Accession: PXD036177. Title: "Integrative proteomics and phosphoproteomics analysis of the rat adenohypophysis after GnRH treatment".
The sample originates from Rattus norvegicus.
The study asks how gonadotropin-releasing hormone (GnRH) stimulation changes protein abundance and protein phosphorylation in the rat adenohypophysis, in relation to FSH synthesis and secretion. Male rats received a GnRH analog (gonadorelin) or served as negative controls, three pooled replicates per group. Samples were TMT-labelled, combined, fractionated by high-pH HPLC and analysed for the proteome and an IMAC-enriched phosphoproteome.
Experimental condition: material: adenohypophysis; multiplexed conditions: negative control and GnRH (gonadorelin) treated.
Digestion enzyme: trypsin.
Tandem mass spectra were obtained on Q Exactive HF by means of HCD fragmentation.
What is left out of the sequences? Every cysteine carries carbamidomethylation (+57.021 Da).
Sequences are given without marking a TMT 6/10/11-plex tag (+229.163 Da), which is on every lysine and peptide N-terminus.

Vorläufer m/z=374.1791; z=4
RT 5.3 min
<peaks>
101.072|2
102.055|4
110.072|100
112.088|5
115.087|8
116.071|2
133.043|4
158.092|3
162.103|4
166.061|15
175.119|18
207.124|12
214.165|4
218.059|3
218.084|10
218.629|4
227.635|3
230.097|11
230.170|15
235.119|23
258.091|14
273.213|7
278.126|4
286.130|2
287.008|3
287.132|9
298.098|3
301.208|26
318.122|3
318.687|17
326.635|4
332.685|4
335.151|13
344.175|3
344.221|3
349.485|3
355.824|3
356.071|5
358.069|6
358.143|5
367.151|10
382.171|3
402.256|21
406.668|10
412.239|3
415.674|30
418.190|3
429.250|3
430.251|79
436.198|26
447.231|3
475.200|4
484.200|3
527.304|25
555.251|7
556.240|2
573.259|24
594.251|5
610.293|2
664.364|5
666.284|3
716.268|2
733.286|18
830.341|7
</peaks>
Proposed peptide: AEPHPCHTCR
Confidence: 99%
Modified residues: only the fixed ones
Molecular formula: C58[13C]4H97N20[15N]O18S2
Mass error: +0.4 ppm
Intensity explained: 82%
Bond coverage: 9 of 9
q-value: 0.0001
From protein: Protein disulfide isomerase Creld1 (Creld1, Q4V7F2)
Protein positions: 41-50
Organism: Rattus norvegicus
Measured neutral mass: 1492.687 Da
Ions assigned: 175.119 is y1, 335.151 is y2, 436.198 is y3, 573.259 is y4, 287.132 is y4++, 733.286 is y5, 367.151 is y5++, 830.341 is y6, 415.674 is y6++, 484.200 is y7++, 301.208 is b1, 430.251 is b2, 527.304 is b3, 664.364 is b4, 332.685 is b4++, 158.092 is y1-NH3, 318.122 is y2-NH3, 418.190 is y3-H2O, 555.251 is y4-H2O, 278.126 is y4-H2O++, 716.268 is y5-NH3, 358.143 is y5-H2O++, 406.668 is y6-H2O++, 475.200 is y7-H2O++, 412.239 is b2-H2O, 273.213 is a1, 402.256 is a2, 207.124 is internal PH-CO, 230.097 is internal PC-CO, 235.119 is internal PH, 258.091 is internal PC, 298.098 is internal CH, 102.055 is immonium E, 110.072 is immonium H, 112.088 is immonium R-NH3, 133.043 is immonium C(cam), 230.170 is whole tag